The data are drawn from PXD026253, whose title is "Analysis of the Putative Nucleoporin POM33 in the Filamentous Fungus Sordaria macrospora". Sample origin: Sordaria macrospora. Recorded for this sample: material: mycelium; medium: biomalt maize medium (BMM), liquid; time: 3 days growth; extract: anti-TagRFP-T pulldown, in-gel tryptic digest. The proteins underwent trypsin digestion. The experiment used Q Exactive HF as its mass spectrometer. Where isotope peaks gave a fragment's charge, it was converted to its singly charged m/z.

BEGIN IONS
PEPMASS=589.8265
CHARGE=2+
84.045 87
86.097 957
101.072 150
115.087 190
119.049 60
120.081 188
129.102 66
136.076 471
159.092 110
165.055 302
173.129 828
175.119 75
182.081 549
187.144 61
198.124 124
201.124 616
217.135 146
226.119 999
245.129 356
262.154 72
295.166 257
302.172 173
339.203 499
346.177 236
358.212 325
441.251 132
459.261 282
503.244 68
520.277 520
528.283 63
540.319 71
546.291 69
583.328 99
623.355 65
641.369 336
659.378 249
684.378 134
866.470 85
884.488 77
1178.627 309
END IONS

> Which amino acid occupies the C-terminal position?
Tyrosine (Y).

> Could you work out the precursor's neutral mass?
1177.638 Da. Working: subtract the proton mass 1.00728 from the m/z, then multiply by 2.

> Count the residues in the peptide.
10 residues.

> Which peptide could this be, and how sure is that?
TVTPFLPQLY, probability 99%

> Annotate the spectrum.
immonium Q-NH3 (84.045), immonium L/I (86.097), immonium Q (101.072), immonium F (120.081), immonium Y (136.076), a2 (173.129), y1 (182.081), internal-PQ-CO (198.124), b2 (201.124), internal-PF-CO (217.135), internal-PQ (226.119), internal-PF (245.129), y2 (295.166), b3 (302.172), internal-LPQ (339.203), internal-TPF (346.177), internal-PFL (358.212), internal-TPFL (459.261), y4 (520.277), b5-H2O (528.283), b5 (546.291), internal-PFLPQ (583.328), b6-H2O (641.369), b6 (659.378), b8 (884.488)

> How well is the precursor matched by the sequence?
The calculated value is m/z 589.8264, and the resulting error is +0.1 ppm.